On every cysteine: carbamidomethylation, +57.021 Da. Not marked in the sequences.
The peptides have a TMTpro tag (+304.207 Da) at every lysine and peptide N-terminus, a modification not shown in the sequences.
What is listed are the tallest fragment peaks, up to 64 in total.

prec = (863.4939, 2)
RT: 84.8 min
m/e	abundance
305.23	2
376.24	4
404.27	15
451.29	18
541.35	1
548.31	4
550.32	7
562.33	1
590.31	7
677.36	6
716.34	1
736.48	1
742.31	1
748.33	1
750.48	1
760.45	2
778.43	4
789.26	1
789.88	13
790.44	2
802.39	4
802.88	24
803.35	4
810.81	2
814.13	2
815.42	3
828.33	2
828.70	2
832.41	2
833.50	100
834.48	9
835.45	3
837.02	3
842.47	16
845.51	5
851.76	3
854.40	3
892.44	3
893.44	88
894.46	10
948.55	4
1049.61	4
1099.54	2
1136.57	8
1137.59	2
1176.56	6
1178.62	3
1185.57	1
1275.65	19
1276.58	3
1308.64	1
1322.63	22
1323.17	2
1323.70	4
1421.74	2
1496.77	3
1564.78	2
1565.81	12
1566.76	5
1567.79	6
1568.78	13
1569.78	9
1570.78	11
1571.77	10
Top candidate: VWSTDPWVK - near certain, 99%
Modified residues: only the fixed ones
Chemical formula: C70[13C]14H126N14[15N]4O20
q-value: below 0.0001
Observed mass: 1724.973 Da
Order not fixed by the main ion series: none
Peaks accounted for: a(1) at 376.24 | b(1) at 404.27 | y(1) at 451.29 | y(2) at 550.32 | a(2) at 562.33 | b(2) at 590.31 | b(3) at 677.36 | y(3) at 736.48 | b(4)-18 at 760.45 | b(4) at 778.43 | y(4)-18 at 815.42 | y(4) at 833.50 | y(4)+i at 834.48 | b(5) at 893.44 | b(5)+i at 894.46 | y(5) at 948.55 | y(6) at 1049.61 | y(7) at 1136.57 | y(7)+i at 1137.59 | b(7) at 1176.56 | b(8) at 1275.65 | b(8)+i at 1276.58 | y(8) at 1322.63

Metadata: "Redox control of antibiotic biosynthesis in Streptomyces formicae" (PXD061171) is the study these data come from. organism=Streptomyces formicae. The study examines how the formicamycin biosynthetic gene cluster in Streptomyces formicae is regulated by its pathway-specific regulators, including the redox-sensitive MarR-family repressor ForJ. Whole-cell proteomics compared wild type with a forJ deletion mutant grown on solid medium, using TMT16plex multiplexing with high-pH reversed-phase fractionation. Recorded for this sample: material: whole-cell biomass; medium: SFM agar; time: 5 days growth. Digestion enzyme: trypsin. Tandem mass spectra were obtained on Orbitrap Eclipse by means of CID fragmentation. Fragment tolerance: 0.5 m/z.